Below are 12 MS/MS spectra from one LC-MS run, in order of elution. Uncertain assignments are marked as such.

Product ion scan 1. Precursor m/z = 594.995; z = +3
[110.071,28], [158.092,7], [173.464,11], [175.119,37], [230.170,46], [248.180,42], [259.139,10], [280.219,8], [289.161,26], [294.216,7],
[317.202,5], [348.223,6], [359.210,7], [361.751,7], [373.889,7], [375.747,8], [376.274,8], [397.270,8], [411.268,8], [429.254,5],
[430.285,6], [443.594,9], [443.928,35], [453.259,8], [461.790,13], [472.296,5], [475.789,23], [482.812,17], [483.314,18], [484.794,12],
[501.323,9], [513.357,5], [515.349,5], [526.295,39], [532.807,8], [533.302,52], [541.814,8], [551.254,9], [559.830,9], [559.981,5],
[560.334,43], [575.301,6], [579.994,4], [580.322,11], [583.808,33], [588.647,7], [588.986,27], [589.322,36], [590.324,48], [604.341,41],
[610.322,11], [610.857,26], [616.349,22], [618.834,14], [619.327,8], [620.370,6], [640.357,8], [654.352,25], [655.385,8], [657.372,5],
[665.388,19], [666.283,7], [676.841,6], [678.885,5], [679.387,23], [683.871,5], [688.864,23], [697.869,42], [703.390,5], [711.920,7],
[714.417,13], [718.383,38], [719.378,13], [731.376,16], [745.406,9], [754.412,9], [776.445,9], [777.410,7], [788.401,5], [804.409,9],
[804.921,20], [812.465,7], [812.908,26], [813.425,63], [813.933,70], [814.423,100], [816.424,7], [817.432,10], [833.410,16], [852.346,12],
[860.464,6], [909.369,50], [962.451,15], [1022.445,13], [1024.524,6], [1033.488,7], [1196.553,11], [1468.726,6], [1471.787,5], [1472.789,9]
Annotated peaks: y1-NH3 158.092, y1 175.119, intact tag 230.170, y2-NH3 259.139, b1 2+ 294.216, b2 2+ 375.747, b3 2+ 411.268, b4 2+ 475.789, b5 2+ 533.302, prec-H2O 3+ 588.986, prec-NH3 3+ 589.322, b6 2+ 590.324, y6 604.341, b7-NH3 2+ 610.322, b7 2+ 618.834, b8 2+ 654.352, b9-H2O 2+ 688.864, b9 2+ 697.869, y7 718.383, b10-H2O 2+ 745.406, b10 2+ 754.412, y8 833.410, y9 962.451, y10 1033.488, y11 1196.553
Possible identities: {"[TMT6plex]-K[TMT6plex]YAEN[Deamidated]NGASITR": "70%", "[TMT6plex]-K[TMT6plex]YAENN[Deamidated]GASITR": "30%"}
The peaks do not settle the modification site.
Measured neutral mass: 1781.963 Da

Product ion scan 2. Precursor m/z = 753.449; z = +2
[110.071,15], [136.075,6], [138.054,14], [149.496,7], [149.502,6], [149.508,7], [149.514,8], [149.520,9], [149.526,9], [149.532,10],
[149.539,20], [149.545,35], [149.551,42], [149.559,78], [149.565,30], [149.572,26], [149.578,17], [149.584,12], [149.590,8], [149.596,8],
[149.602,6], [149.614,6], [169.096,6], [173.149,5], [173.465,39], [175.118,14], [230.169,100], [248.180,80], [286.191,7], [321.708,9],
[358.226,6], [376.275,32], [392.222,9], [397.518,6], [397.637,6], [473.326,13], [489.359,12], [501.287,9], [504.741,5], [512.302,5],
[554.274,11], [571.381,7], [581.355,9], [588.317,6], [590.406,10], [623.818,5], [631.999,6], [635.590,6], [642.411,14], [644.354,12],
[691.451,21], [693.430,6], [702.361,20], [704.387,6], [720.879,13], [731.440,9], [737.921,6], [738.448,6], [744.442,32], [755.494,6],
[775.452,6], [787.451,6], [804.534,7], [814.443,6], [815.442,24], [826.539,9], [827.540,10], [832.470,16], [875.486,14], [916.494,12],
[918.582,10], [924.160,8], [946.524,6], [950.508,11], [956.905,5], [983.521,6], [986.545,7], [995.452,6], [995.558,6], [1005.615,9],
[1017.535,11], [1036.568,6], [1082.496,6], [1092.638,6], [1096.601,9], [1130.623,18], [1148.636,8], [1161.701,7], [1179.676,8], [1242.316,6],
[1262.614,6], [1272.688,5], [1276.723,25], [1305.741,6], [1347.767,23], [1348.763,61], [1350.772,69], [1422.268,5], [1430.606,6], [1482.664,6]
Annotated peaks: intact tag 230.169, y1 376.275, y2 489.359, b3 501.287, b4 588.317, y3 590.406, y4 691.451, b5 702.361, prec-H2O 2+ 744.442, a6 787.451, y5 804.534, b6 815.442, b7 916.494, y6 918.582, y7 1005.615, b8 1017.535, y8 1092.638, b9 1130.623, y9 1179.676
Possible identities: {"[TMT6plex]-PSSSNITTLK[TMT6plex]": "99%"}
Elemental formula: C60[13C]8H118N14[15N]2O21 | Calculated mass: 1504.8867 Da | Share of listed intensity explained: 25% | Measured neutral mass: 1504.883 Da

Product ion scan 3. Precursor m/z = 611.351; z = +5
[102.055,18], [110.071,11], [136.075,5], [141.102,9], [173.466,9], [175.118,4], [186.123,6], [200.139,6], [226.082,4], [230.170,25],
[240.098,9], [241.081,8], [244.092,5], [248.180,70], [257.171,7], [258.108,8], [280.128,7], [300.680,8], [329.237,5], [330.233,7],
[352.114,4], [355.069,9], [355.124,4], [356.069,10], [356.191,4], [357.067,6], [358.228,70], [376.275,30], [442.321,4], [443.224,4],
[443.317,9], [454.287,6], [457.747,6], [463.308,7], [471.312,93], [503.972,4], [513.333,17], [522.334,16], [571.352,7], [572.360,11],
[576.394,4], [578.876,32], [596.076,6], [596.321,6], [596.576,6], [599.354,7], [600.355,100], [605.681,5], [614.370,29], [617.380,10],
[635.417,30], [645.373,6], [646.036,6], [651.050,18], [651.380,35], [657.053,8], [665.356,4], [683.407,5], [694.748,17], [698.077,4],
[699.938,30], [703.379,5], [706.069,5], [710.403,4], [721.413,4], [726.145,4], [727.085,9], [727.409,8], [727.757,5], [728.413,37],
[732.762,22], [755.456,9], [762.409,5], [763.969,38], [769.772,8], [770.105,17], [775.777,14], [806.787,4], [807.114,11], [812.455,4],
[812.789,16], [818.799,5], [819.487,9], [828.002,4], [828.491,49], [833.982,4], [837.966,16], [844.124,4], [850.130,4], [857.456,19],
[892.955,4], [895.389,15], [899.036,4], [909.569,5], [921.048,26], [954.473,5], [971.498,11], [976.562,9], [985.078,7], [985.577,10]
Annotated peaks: Imm-E 102.055, Imm-H 110.071, EN-H2O internal 226.082, intact tag 230.170, EQ-H2O internal 240.098, EN internal 244.092, y2 2+ 257.171, EQ internal 258.108, a1 330.233, NLQ internal 356.191, b1 358.228, y1 376.275, a2 443.317, b2-NH3 454.287, b2 471.312, y2 513.333, a3 572.360, b3 600.355, y12 3+ 657.053, y13 3+ 694.748, b4-H2O 710.403, b4 728.413, y14 3+ 732.762, y15 3+ 775.777, b5 857.456, y6-H2O 909.569, y11 2+ 921.048, b6-NH3 954.473, b6 971.498, y12-NH3 2+ 976.562, y12 2+ 985.078, y12 2+ isotope 985.577
Possible identities: {"[TMT6plex]-QLEQENLQK[TMT6plex]EQE[Carbamidomethyl]IISLTHK[TMT6plex]": "35%", "[TMT6plex]-QLEQENLQK[TMT6plex]E[Carbamidomethyl]QEIISLTHK[TMT6plex]": "35%"}
The peaks do not settle the modification site.
Measured neutral mass: 3051.719 Da

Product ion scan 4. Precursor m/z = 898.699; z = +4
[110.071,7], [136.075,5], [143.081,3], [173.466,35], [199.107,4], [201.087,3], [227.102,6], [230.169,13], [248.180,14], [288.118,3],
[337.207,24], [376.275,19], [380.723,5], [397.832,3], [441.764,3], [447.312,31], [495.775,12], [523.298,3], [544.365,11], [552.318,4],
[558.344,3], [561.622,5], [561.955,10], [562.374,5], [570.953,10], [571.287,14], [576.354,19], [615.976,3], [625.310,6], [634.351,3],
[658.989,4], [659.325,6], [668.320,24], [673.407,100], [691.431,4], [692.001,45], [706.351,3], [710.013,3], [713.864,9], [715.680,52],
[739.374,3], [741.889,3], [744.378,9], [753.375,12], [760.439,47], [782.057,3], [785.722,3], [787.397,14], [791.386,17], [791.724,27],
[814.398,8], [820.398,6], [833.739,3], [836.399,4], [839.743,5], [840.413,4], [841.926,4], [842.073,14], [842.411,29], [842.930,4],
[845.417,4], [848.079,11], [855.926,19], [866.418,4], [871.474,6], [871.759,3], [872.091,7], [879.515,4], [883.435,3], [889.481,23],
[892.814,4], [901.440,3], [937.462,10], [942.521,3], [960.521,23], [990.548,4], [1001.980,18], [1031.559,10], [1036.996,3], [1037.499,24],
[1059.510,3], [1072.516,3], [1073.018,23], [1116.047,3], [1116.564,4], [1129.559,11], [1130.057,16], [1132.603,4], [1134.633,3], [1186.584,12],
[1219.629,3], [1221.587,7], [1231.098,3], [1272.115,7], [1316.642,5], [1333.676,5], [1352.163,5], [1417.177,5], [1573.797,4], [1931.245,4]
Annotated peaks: Imm-H 110.071, Imm-Y 136.075, AA internal 143.081, PE-CO internal 199.107, EA internal 201.087, PE internal 227.102, intact tag 230.169, AES internal 288.118, y4 2+ 337.207, y1 376.275, y5 2+ 380.723, y2 447.312, b5 2+ 495.775, b6 2+ 552.318, y3-H2O 558.344, b10 3+ 570.953, b10 3+ isotope 571.287, y3 576.354, b11 3+ 625.310, b12 3+ 668.320, y4 673.407, b13 3+ 692.001, b8 2+ 713.864, b14 3+ 715.680, b15 3+ 753.375, y5 760.439, b9 2+ 787.397, b16 3+ 791.386, b16 3+ isotope 791.724, b17 3+ 820.398, b10 2+ 855.926, y6-H2O 871.474, y6 889.481, b20 3+ 901.440, b11 2+ 937.462, y7 960.521, b5 990.548, b12 2+ 1001.980, y8 1031.559, b13 2+ 1037.499, b25 3+ 1072.516, b14 2+ 1073.018, b15 2+ 1129.559, b15 2+ isotope 1130.057, y9 1132.603, b16 2+ 1186.584, y10 1219.629, b17-NH3 2+ 1221.587, b18-NH3 2+ 1272.115, y11-NH3 1316.642, y11 1333.676, b9 1573.797
Possible identities: {"[TMT6plex]-K[TMT6plex]AGC[Carbamidomethyl]DLYC[Carbamidomethyl]FHYEAAINSTAAESPEAK[TMT6plex] isolated at M+1": "99%"}
Elemental formula: C149[13C]12H247N36[15N]3O49S2 | Calculated mass: 3589.7790 Da | Share of listed intensity explained: 73% | Measured neutral mass: 3590.767 Da (M+1 peak)

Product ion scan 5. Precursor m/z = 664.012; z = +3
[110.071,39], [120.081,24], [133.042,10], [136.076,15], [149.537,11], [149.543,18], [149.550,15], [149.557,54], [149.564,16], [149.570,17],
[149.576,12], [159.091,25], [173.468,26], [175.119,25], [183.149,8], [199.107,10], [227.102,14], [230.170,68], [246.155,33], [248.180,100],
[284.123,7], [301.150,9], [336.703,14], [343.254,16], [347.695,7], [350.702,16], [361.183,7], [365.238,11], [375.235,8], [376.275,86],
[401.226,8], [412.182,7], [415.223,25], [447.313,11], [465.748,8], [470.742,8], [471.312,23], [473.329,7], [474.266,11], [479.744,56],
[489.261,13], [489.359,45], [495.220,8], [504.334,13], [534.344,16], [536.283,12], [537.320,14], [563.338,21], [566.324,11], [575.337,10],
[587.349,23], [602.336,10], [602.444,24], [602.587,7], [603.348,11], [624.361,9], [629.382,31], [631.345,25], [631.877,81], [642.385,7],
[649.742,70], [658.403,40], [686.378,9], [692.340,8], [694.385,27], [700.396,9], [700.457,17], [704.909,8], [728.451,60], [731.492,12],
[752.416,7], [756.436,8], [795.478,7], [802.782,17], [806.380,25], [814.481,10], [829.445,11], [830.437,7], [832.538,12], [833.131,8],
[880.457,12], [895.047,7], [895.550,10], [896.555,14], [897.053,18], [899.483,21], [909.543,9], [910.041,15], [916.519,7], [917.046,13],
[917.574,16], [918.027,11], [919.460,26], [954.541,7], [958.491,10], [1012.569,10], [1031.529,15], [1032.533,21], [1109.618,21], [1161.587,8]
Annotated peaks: Imm-C(cam) 133.042, y1 175.119, intact tag 230.170, y2 246.155, b1 343.254, y3 361.183, b2 471.312, y4 474.266, y5 587.349, a3 603.348, b3 631.345, y7 814.481, b5 829.445, b6 958.491, y9 1031.529, y9 isotope 1032.533
Possible identities: {"[TMT6plex]-IQC[Carbamidomethyl]PTEGC[Carbamidomethyl]NLIIDAR isolated at M+1": "90%"}
Elemental formula: C80[13C]4H142N23[15N]O27S2 | Calculated mass: 1988.0022 Da | Share of listed intensity explained: 17% | Measured neutral mass: 1989.014 Da (M+1 peak)

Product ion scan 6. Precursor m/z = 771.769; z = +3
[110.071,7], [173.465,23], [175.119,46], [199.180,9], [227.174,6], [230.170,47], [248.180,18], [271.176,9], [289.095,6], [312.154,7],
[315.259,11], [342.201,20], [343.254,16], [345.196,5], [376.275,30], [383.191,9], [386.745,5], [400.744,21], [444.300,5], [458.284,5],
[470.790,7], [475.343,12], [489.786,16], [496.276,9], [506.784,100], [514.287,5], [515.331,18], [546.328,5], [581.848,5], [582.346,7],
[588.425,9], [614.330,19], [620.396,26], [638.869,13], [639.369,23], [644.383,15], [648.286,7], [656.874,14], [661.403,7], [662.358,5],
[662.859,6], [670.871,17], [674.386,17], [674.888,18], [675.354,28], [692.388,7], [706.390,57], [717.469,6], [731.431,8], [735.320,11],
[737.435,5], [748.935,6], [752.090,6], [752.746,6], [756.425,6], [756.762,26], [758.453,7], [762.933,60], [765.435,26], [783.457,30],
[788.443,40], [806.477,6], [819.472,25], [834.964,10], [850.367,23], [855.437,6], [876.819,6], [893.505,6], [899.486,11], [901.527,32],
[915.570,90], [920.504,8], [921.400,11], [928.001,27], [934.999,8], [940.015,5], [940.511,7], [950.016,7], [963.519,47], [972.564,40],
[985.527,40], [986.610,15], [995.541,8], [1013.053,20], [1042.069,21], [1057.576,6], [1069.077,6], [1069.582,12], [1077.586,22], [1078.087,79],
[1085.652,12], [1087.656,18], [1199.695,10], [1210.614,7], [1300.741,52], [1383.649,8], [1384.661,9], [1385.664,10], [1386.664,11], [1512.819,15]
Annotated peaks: y1 175.119, II-CO internal 199.180, II internal 227.174, intact tag 230.170, y2-NH3 271.176, C[Carbamidomethyl]GA internal 289.095, a1 315.259, b1 343.254, b5 2+ 400.744, b2 444.300, b7 2+ 506.784, b9 2+ 614.330, b4 644.383, b10-NH3 2+ 662.358, b10-NH3 2+ isotope 662.859, b10 2+ 670.871, y6 675.354, b11 2+ 706.390, b12 2+ 762.933, prec-H2O 3+ 765.435, b5-NH3 783.457, y7 788.443, b13 2+ 819.472, y15 2+ 834.964, b14 2+ 899.486, y8 901.527, b15 2+ 928.001, y17 2+ 934.999, b16 2+ 963.519, y9 972.564, y18 2+ 985.527, b7-NH3 995.541, b17 2+ 1013.053, y10 1085.652, y11 1199.695, b9-NH3 1210.614, y12 1300.741, y14 1512.819
Possible identities: {"[TMT6plex]-LTAERPDTNLAIIC[Carbamidomethyl]GAVIR isolated at M+1": "99%"}
Elemental formula: C97[13C]4H175N28[15N]O30S | Calculated mass: 2311.2885 Da | Share of listed intensity explained: 53% | Measured neutral mass: 2312.285 Da (M+1 peak)

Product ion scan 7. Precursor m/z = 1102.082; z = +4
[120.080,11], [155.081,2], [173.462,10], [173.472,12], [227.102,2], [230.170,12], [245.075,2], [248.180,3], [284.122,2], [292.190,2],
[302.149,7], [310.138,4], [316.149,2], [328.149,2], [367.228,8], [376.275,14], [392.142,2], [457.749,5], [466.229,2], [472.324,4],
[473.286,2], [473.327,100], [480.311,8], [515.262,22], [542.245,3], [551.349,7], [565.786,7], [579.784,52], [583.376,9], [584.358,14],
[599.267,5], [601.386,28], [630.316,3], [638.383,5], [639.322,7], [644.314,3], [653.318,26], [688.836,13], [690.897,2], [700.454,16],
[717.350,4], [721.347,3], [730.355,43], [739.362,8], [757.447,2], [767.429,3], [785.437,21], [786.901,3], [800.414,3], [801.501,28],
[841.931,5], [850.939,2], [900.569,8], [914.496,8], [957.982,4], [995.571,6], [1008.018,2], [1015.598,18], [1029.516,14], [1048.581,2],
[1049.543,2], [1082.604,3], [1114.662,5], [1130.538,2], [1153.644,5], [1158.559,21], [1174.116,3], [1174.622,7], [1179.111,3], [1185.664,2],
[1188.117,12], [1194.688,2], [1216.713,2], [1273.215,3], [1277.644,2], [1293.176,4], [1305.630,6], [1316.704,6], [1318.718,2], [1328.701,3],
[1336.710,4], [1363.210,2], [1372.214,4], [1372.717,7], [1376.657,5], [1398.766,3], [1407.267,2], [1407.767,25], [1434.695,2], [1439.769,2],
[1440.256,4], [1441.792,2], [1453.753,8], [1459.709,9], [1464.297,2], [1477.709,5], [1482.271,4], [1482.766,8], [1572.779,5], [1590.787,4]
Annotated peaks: Imm-F 120.080, PG internal 155.081, PE internal 227.102, intact tag 230.170, ED internal 245.075, GPE internal 284.122, PET-H2O internal 310.138, TVD internal 316.149, PET internal 328.149, b1 367.228, y1 376.275, FED internal 392.142, b6 2+ 457.749, y2 473.327, b2 480.311, b7 2+ 515.262, PETVD internal 542.245, b3 551.349, b8 2+ 579.784, y3-H2O 583.376, y3-NH3 584.358, y3 601.386, b4 638.383, b9-H2O 2+ 644.314, b9 2+ 653.318, b10 2+ 688.836, y4 700.454, b11-H2O 2+ 730.355, b11 2+ 739.362, PGDASK[TMT6plex] internal 785.437, b12-H2O 2+ 786.901, y5 801.501, y6 900.569, b6 914.496, y7 1015.598, b7 1029.516, y8 1114.662, b8 1158.559, b18-H2O 2+ 1179.111, y18-NH3 2+ 1185.664, b18 2+ 1188.117, y20 2+ 1273.215, b20 2+ 1293.176, b9 1305.630, b21 2+ 1336.710, b22-H2O 2+ 1363.210, b22 2+ 1372.214, b22 2+ isotope 1372.717, b10 1376.657, y23-H2O 2+ 1398.766, y23 2+ 1407.767, y11 1441.792, b23 2+ 1453.753, b11-H2O 1459.709, y24 2+ 1464.297, b11 1477.709, b24 2+ 1482.271, b24 2+ isotope 1482.766, b12-H2O 1572.779, b12 1590.787
Possible identities: {"[TMT6plex]-HIASFEDEFATLPGDASK[TMT6plex]PISAYGPETVDVTVQPK[TMT6plex] isolated at M+1": "99%"}
Elemental formula: C191[13C]12H314N43[15N]3O62 | Calculated mass: 4403.3145 Da | Share of listed intensity explained: 82% | Measured neutral mass: 4404.299 Da (M+1 peak)

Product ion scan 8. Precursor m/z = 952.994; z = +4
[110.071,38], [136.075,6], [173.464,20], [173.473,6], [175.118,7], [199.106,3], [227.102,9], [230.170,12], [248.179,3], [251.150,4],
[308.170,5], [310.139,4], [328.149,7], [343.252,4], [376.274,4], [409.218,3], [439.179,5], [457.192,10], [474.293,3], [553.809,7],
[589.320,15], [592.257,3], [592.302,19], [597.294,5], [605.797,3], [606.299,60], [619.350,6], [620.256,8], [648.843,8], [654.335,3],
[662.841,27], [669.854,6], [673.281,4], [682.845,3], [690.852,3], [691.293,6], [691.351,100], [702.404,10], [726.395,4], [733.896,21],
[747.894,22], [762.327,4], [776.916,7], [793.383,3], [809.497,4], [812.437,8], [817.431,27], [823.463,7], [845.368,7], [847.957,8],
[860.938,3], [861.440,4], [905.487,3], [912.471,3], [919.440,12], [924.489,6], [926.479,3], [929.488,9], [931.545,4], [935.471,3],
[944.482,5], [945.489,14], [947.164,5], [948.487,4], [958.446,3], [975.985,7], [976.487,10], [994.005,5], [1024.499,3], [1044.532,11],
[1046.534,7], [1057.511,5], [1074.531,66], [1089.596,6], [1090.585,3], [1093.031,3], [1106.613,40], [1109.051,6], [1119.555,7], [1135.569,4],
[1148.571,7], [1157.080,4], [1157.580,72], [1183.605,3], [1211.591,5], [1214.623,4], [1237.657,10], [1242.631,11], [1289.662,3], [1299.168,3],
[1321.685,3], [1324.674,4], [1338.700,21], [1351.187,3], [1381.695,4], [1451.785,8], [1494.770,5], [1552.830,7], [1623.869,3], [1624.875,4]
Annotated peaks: Imm-H 110.071, Imm-Y 136.075, y1 175.118, PE-CO internal 199.106, PE internal 227.102, intact tag 230.170, HL internal 251.150, HLG internal 308.170, PET-H2O internal 310.139, PET internal 328.149, b1 343.252, PETE internal 457.192, b2 474.293, y7 2+ 553.809, b3 589.320, b8-H2O 2+ 597.294, b8 2+ 606.299, PETEY internal 620.256, b9 2+ 662.841, y9 2+ 669.854, PETEYA internal 691.293, b10 2+ 691.351, b4 702.404, y10 2+ 726.395, b11 2+ 747.894, y11 2+ 776.916, y12 2+ 812.437, b5 817.431, y13 2+ 847.957, b13 2+ 860.938, b13 2+ isotope 861.440, y14 2+ 929.488, b6 945.489, prec-NH3 4+ 948.487, b15 2+ 975.985, b15 2+ isotope 976.487, y15 2+ 994.005, y16 2+ 1044.532, a7 1046.534, b16 2+ 1057.511, b7 1074.531, y7-NH3 1089.596, b17 2+ 1093.031, y7 1106.613, y17 2+ 1109.051, b18-H2O 2+ 1119.555, y18-H2O 2+ 1148.571, y18 2+ 1157.580, b8 1211.591, y8 1237.657, y20 2+ 1242.631, y21 2+ 1299.168, y9-NH3 1321.685, b9 1324.674, y9 1338.700, b10 1381.695, y10 1451.785, b11 1494.770, y11 1552.830, y12 1623.869, y12 isotope 1624.875
Possible identities: {"[TMT6plex]-LMDIDQEHLGIPETEYAATITMPSNEFK[TMT6plex]R isolated at M+1": "90%"}
Elemental formula: C162[13C]8H269N39[15N]2O53S2 | Calculated mass: 3806.9265 Da | Share of listed intensity explained: 79% | Measured neutral mass: 3807.947 Da (M+1 peak)

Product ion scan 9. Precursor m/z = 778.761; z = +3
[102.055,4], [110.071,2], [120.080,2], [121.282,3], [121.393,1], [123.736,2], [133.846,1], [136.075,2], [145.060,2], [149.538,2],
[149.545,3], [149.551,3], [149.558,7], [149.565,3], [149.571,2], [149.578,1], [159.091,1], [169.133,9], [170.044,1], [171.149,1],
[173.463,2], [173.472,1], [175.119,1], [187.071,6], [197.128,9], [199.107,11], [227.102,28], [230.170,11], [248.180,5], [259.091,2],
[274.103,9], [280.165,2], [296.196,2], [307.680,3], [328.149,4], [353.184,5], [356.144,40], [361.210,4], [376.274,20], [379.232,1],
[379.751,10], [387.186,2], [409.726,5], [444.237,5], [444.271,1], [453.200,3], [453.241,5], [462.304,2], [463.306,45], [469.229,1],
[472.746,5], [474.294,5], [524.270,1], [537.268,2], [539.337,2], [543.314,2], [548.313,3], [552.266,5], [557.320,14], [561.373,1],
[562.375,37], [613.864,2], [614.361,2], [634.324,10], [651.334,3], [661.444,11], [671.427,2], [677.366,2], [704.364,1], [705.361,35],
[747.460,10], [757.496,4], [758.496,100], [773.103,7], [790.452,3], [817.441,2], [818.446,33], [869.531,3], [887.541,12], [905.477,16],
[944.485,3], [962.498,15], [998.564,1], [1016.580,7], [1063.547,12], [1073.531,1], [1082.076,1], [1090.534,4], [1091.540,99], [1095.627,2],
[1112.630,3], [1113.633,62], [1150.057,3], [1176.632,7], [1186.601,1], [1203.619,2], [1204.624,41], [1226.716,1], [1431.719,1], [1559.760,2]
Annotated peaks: Imm-E 102.055, SG internal 145.060, PV-CO internal 169.133, GE internal 187.071, PV internal 197.128, EP-CO internal 199.107, EP internal 227.102, intact tag 230.170, EE internal 259.091, SGE internal 274.103, PVV internal 296.196, EEP internal 356.144, b1 361.210, y1 376.274, y5 2+ 379.751, LSGE internal 387.186, y6 2+ 444.271, y2 463.306, b2 474.294, y3 562.375, b3 634.324, y4 661.444, a4 677.366, b4 705.361, y5 758.496, a5 790.452, b5 818.446, y6-H2O 869.531, y6 887.541, b6 905.477, b7-H2O 944.485, b7 962.498, y7-H2O 998.564, y7 1016.580, a8 1063.547, b8-H2O 1073.531, b8 1091.540, a9 1176.632, b9 1204.624
Possible identities: {"[TMT6plex]-MLC[Carbamidomethyl]ALSGEIP[Oxidation]EEPVVSK[TMT6plex] isolated at M+1": "90%"}
Elemental formula: C96[13C]8H175N21[15N]2O32S2 | Calculated mass: 2332.2424 Da | Share of listed intensity explained: 74% | Measured neutral mass: 2333.261 Da (M+1 peak)

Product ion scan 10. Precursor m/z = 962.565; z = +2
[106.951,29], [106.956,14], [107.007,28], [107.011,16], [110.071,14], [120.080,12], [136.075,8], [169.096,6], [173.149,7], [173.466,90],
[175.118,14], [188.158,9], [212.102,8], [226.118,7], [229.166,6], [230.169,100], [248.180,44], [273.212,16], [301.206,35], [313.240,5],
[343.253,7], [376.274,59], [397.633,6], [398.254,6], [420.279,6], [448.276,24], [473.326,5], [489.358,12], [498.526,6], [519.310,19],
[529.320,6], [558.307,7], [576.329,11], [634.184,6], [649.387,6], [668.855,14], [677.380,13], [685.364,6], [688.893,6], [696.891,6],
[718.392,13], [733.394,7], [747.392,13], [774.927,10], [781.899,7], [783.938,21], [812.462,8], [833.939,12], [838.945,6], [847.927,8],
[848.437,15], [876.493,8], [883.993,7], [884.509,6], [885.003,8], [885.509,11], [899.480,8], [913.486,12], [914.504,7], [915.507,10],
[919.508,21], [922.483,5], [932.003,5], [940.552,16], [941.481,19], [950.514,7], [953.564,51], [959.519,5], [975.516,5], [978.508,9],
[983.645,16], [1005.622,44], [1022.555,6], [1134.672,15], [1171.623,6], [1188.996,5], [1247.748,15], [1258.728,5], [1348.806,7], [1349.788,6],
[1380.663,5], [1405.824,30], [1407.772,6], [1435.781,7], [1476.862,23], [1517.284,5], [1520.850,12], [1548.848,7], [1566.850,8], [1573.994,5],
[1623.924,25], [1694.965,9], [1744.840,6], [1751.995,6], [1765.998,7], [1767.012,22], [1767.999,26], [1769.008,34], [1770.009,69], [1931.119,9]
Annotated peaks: Imm-F 120.080, intact tag 230.169, a1 273.212, b1 301.206, y1 376.274, a2 420.279, b2 448.276, y2 489.358, b3 519.310, b4 576.329, a5 649.387, b5 677.380, y13 2+ 812.462, a7 913.486, b7 941.481, prec-H2O 2+ 953.564, y7 983.645, y8 1134.672, y9 1247.748, y10 1348.806, y11 1405.824, a12 1407.772, b12 1435.781, y12 1476.862, b13 1548.848, y13 1623.924
Possible identities: {"[TMT6plex]-AFAGTLEPVAQVLK[TMT6plex] and a sodium ion in place of a proton (+21.982 Da), position not fixed by the fragments": "90%"}
Measured neutral mass: 1923.115 Da

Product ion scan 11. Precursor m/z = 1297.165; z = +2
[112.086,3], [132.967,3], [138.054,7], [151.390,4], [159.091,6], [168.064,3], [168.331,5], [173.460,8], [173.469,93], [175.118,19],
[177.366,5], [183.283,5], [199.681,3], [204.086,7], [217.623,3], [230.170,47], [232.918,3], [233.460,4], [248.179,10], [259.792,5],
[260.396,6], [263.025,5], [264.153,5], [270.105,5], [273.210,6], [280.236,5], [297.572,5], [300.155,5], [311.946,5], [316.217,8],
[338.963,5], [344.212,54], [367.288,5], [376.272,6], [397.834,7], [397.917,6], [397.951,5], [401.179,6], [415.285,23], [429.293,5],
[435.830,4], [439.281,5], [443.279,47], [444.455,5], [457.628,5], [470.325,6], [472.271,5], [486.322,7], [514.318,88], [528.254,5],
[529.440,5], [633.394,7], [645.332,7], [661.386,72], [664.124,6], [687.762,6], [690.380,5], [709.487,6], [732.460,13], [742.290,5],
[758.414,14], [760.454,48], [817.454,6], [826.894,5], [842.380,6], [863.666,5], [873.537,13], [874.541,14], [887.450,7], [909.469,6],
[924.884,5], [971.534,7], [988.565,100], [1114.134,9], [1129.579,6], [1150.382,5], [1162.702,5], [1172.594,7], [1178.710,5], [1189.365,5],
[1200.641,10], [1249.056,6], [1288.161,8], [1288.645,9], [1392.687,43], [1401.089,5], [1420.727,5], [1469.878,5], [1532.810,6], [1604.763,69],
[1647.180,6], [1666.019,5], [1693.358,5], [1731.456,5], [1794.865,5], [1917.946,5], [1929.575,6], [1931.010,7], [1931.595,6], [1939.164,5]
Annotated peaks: Imm-R-NH3 112.086, Imm-W 159.091, y1 175.118, intact tag 230.170, a1 316.217, b1 344.212, y3-NH3 401.179, a2 415.285, b2 443.279, a3 486.322, b3 514.318, y4-H2O 528.254, a4 633.394, y5 645.332, b4 661.386, a5 732.460, y6 758.414, b5 760.454, b6 873.537, b6 isotope 874.541, y7 887.450, b7-NH3 971.534, b7 988.565, y9 1172.594, b9 1200.641, prec-NH3 2+ 1288.161, y11 1392.687, b11 1420.727, y13 1604.763
Possible identities: {"[TMT6plex]-NVAFVLDPDGYWVEIVQNER isolated at M+1": "99%"}
Elemental formula: C116[13C]4H179N28[15N]O35 | Calculated mass: 2591.3223 Da | Share of listed intensity explained: 61% | Measured neutral mass: 2592.315 Da (M+1 peak)

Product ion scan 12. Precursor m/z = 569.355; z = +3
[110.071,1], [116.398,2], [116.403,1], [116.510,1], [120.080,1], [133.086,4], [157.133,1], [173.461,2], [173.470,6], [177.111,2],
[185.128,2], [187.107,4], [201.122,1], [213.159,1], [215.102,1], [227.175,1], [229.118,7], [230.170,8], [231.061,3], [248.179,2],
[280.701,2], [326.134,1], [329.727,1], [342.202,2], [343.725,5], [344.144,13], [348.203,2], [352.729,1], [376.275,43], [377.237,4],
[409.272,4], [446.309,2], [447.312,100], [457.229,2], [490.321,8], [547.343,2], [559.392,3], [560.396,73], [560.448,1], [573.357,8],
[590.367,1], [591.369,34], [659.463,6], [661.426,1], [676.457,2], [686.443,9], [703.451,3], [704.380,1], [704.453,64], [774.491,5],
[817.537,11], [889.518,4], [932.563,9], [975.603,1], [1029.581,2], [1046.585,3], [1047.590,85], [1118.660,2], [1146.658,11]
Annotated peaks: Imm-F 120.080, LA-CO internal 157.133, LA internal 185.128, DV-CO internal 187.107, LN[Deamidated]-CO internal 201.122, VL internal 213.159, DV internal 215.102, IL internal 227.175, LN[Deamidated] internal 229.118, intact tag 230.170, N[Deamidated]D internal 231.061, y3 2+ 280.701, ILN[Deamidated] internal 342.202, LN[Deamidated]D internal 344.144, y1 376.275, b1 377.237, y2 447.312, ILN[Deamidated]D internal 457.229, b2 490.321, y3 560.396, b3-H2O 573.357, b3 591.369, y4 659.463, a4 676.457, b4-H2O 686.443, b4 704.453, y5 774.491, b5 817.537, y6 889.518, b6 932.563, b7-H2O 1029.581, b7 1047.590, a8 1118.660, b8 1146.658
Possible identities: {"[TMT6plex]-FLTILN[Deamidated]DVLAK[TMT6plex]": "99%"}
Elemental formula: C75[13C]8H138N14[15N]2O21 | Calculated mass: 1705.0432 Da | Share of listed intensity explained: 91% | Measured neutral mass: 1705.043 Da

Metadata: The sample material stems from Thermochaetoides thermophila. Conditions of this sample: strain: CGMCC 3.17990; material: mycelium; medium: CCM medium; time: 3 days growth; temperature: 30, 50 and 55 °C mixed in one TMT set; fraction: 18. The peptides result from digestion with trypsin. Instrument = Q Exactive Plus; fragmentation = HCD.